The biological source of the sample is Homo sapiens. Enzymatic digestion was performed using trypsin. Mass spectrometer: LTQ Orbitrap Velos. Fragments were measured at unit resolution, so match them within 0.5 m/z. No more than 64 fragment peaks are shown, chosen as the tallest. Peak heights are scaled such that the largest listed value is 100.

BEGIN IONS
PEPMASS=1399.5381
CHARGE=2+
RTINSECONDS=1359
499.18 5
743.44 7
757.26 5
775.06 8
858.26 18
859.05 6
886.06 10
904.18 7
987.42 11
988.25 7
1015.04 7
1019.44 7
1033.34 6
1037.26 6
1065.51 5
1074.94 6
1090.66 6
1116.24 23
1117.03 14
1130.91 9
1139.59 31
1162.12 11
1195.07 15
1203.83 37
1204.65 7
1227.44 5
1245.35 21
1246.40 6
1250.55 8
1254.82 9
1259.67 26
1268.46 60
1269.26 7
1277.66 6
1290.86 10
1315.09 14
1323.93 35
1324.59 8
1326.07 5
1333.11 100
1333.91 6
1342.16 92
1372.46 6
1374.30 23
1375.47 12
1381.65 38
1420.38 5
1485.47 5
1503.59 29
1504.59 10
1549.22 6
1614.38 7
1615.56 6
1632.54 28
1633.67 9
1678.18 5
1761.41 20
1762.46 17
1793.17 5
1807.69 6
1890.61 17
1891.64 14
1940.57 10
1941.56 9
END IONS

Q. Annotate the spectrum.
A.
mz,ion
1037.26,y9
775.06,b6
904.18,b7
1033.34,b8
1374.30,b11
1503.59,b12
1632.54,b13
1761.41,b14
1890.61,b15
1019.44,y9-18
1326.07,y22-18^2
499.18,b4-18
757.26,b6-18
886.06,b7-18
1485.47,b12-18
1614.38,b13-18
1375.47,b11 iso1
1504.59,b12 iso1
1633.67,b13 iso1
1762.46,b14 iso1
1891.64,b15 iso1

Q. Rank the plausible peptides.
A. EEEEEEEENRAEEEEASTEEEDK
Confidence: 0.99

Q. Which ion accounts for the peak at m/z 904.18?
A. The signal at m/z 904.18 corresponds to b7, namely the first 7 residues (EEEEEEE), charge 1+.

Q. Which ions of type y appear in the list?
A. y9.

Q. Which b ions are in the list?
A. b6, b7, b8, b11, b12, b13, b14 and b15.